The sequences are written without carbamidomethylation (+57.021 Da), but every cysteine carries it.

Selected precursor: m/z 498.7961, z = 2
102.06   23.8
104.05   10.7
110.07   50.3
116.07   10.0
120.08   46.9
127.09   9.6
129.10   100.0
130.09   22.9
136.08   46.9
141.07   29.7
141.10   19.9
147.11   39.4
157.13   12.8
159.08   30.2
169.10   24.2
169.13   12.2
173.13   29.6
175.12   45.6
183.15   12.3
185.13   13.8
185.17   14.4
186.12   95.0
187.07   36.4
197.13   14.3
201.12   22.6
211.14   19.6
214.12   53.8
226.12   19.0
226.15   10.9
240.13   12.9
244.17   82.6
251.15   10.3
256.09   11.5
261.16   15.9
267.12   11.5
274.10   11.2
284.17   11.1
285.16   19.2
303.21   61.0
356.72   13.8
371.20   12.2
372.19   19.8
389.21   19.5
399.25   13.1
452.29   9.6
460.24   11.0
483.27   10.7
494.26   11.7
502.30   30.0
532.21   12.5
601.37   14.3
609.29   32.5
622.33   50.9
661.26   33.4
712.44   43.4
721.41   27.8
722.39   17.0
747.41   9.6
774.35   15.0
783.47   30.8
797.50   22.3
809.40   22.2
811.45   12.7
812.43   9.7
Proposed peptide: NVAPIIQNK [0.99]
Formula: C44H77N13O13
Error: +1.3 ppm
Explained intensity: 32%
Cleavages seen: 6 of 8
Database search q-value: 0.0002
Precursor neutral mass: 995.578 Da
Order not fixed by the main ion series: N1-V2, P4-I5
Peak assignments:
- 129.10: y1-H2O
- 130.09: y1-NH3
- 147.11: y1
- 186.12: a2
- 214.12: b2
- 261.16: y2
- 285.16: b3
- 356.72: y6^2+
- 371.20: y3-H2O
- 372.19: y3-NH3
- 389.21: y3
- 452.29: internal PIIQ
- 502.30: y4
- 712.44: y6
- 783.47: y7

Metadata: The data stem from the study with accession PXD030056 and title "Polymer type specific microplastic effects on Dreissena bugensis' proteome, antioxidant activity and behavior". The sample material stems from Dreissena rostriformis bugensis. The protease used was trypsin. The data come from Q Exactive HF-X.